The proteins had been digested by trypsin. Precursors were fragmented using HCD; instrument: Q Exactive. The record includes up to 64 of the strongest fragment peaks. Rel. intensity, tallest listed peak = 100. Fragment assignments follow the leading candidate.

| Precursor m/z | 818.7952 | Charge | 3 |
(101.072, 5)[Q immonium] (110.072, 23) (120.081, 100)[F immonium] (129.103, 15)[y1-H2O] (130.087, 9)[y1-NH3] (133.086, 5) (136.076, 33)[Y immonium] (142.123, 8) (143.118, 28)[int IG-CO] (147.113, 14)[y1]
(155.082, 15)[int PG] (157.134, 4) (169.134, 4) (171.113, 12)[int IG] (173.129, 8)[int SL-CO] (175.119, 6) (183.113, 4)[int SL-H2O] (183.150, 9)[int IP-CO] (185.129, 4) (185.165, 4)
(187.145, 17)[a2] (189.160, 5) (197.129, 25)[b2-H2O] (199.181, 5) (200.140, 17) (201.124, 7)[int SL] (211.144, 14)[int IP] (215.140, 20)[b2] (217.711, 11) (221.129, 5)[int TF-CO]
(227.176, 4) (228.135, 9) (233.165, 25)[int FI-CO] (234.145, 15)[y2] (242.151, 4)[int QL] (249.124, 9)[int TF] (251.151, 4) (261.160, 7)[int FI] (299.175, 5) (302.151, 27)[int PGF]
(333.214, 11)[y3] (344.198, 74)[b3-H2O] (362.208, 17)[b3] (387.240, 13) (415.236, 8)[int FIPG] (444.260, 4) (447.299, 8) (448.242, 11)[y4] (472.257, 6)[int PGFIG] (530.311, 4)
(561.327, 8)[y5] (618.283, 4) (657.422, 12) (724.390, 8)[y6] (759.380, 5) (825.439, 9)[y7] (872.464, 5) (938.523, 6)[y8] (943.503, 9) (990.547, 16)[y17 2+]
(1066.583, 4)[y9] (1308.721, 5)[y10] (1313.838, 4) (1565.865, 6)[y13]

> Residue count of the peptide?
21 amino acid residues.

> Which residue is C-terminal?
Lysine, K.

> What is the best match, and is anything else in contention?
1) LTFIPGFIGSLK[+114.0429]QLTYLDVSK [0.99]